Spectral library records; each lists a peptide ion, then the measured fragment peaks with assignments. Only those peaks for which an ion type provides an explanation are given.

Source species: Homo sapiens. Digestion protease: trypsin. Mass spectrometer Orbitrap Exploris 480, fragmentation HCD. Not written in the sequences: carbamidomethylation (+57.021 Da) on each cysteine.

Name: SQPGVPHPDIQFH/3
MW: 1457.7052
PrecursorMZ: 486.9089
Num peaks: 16
110.071 61 imm. H
120.081 22 imm. F
156.077 86 y1
199.072 19 b2-NH3
216.098 54 b2
254.149 19 PGV internal
285.134 10 y2-H2O
303.145 24 y2
326.172 10 PDI internal
378.687 15 y6^2
454.228 19 PDIQ internal
495.747 22 y8^2
622.315 13 y11^2
756.367 100 y6
782.397 10 b8-H2O
990.479 26 y8
Conf.: 99%

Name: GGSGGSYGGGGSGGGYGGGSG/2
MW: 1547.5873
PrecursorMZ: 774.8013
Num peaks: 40
115.051 14 b2
136.076 100 imm. Y
145.061 60 y2-H2O
163.072 60 y2
172.072 9 GGG internal
174.088 7 a3
184.072 12 b3-H2O
202.083 42 b3
220.094 16 y3
221.094 7 YG internal
231.110 13 a4
241.093 26 b4-H2O
259.104 70 b4
277.114 6 y4
298.116 20 b5-H2O
316.125 45 b5
334.136 27 y5
385.146 20 b6-H2O
403.159 8 b6
479.190 19 y6-H2O
497.202 13 y6
536.211 13 y7-H2O
548.212 23 b7-H2O
554.221 7 y7
566.226 7 b7
593.233 15 y8-H2O
605.232 14 b8-H2O
650.248 22 y9-H2O
662.252 14 b9-H2O
719.276 11 b10-H2O
794.307 9 b11
851.326 8 y12-H2O
920.350 8 b13-H2O
965.378 15 y14-H2O
977.382 6 b14-H2O
983.383 6 y14
995.392 6 b14
1034.398 18 b15-H2O
1052.406 23 b15
1197.457 12 b16-H2O
Conf.: 99%

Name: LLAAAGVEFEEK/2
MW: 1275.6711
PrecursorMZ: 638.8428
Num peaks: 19
120.081 35 imm. F
129.102 25 y1-H2O
130.087 11 y1-NH3
143.081 19 AA internal
147.113 25 y1
157.134 17 LA-CO internal
185.130 19 LA internal
199.181 100 a2
227.175 75 b2
271.141 10 AAAG internal
276.156 12 y2
298.213 25 b3
387.190 11 y3-H2O
552.267 20 y4
681.316 19 y5
837.398 35 y7
908.440 35 y8
979.478 31 y9
1050.507 69 y10
Conf.: 99%